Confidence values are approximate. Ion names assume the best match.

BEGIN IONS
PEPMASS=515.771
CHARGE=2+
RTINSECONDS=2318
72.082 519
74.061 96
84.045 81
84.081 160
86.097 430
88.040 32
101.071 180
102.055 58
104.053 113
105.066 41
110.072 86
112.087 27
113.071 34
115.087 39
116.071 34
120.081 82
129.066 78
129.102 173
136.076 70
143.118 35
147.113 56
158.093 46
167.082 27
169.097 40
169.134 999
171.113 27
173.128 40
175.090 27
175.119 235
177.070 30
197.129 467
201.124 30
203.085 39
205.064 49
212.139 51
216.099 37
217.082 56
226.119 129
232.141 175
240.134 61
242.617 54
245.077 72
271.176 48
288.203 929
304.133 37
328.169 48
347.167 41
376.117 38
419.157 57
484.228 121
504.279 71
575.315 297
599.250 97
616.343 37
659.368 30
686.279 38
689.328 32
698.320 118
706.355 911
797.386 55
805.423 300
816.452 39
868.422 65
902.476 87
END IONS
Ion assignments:
175.119	y1
288.203	y2
504.279	y4
575.315	y5
706.355	y6
805.423	y7
902.476	y8
129.066	b2
226.119	b3
158.093	y1-NH3
271.176	y2-NH3
689.328	y6-NH3
101.071	a2
169.097	AP internal
169.134	PV-CO internal
175.090	MA-CO internal
197.129	PV internal
203.085	MA internal
217.082	TD internal
304.133	MAT internal
328.169	PVM internal
419.157	MATD internal
72.082	immonium V
74.061	immonium T
86.097	immonium L/I
88.040	immonium D
104.053	immonium M
112.087	immonium R-NH3
Likeliest peptide: GAPVMATDLR
Probability: 99%
Monoisotopic mass: 1029.5277 Da
Explained intensity: 74%
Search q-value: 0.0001
Precursor neutral mass: 1029.527 Da

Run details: Enzymatic digestion was performed using trypsin. The spectra come from Q Exactive, and fragmentation was by HCD.